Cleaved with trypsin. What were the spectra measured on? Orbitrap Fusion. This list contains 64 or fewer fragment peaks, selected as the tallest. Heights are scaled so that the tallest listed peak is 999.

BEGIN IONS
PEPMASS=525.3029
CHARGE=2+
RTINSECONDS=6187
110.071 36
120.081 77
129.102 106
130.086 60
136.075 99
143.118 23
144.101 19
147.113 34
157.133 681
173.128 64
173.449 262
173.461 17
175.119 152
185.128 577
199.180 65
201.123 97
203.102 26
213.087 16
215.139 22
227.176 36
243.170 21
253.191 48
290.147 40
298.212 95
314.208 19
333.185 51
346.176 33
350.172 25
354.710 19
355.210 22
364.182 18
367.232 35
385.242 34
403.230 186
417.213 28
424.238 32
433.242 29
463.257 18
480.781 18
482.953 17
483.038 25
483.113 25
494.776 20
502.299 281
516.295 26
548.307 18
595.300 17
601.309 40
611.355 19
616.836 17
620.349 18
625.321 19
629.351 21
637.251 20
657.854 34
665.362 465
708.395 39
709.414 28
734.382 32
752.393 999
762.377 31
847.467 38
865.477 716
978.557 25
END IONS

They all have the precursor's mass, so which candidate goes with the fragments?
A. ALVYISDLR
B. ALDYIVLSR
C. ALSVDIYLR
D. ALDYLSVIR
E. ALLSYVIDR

E fits best. Compare the matched b and y ions: 6 for A, 5 for B, 5 for C, 5 for D and 14 for E.

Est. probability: 0.99
Marked peaks:
y_6+ 752.393
y_7+ 865.477
a_2+ 157.133
b_2+ 185.128
y_5+ 665.362
y_4+ 502.299
y_3+ 403.230
y_1+ 175.119
Imm-Y 136.075
internal-LS 201.123
b_3+ 298.212
internal-LL-CO 199.180
internal-LS-CO 173.128
y_5++ 333.185
y_2+ 290.147
y_7-H2O+ 847.467
internal-LL 227.176
b_4-H2O+ 367.232
b_4+ 385.242
y_7-H2O++ 424.238
y_6-H2O+ 734.382
y_7++ 433.242
precursor-H2O++ 516.295
y_8+ 978.557
internal-SYV 350.172
internal-LLS 314.208
internal-LSYV 463.257
y_8-H2O++ 480.781
b_5+ 548.307